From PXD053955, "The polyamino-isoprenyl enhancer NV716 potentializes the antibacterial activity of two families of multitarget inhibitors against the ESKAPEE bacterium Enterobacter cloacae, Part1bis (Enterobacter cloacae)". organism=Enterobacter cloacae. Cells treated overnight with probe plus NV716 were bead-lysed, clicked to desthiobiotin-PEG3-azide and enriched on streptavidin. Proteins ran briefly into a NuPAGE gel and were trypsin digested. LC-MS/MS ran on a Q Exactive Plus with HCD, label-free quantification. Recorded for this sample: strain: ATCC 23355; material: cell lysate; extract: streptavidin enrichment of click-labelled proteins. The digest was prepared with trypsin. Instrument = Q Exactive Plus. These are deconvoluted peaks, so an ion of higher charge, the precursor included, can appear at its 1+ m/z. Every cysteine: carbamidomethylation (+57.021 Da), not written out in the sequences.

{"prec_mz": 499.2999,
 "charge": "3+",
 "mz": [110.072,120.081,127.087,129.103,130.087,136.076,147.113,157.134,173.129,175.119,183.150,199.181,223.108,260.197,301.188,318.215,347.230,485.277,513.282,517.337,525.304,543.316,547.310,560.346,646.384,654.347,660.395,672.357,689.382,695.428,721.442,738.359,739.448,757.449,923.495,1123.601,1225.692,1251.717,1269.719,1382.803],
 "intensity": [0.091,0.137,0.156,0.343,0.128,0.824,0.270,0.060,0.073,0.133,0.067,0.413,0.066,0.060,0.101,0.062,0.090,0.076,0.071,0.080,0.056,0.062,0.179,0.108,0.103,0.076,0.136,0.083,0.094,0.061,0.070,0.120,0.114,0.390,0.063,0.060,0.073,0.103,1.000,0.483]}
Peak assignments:
ion	m/z
y1 +K	147.113
y2 +I	260.197
y3 +S	347.230
y5 +AE	547.310
y6 +L	660.395
y7 +P	757.449
y12	1269.719
y13 +I	1382.803
b7	739.448
y1-H2O	129.103
y1-NH3	130.087
y12-H2O	1251.717
b7-H2O	721.442
a2	199.181
Top candidate: LIGRPTTPLAESIK (high, 99%)
Modifications: none
Molecular formula: C67H118N18O20
Calculated mass: 1494.8770 Da
Mass error: +0.6 ppm
Intensity explained: 56%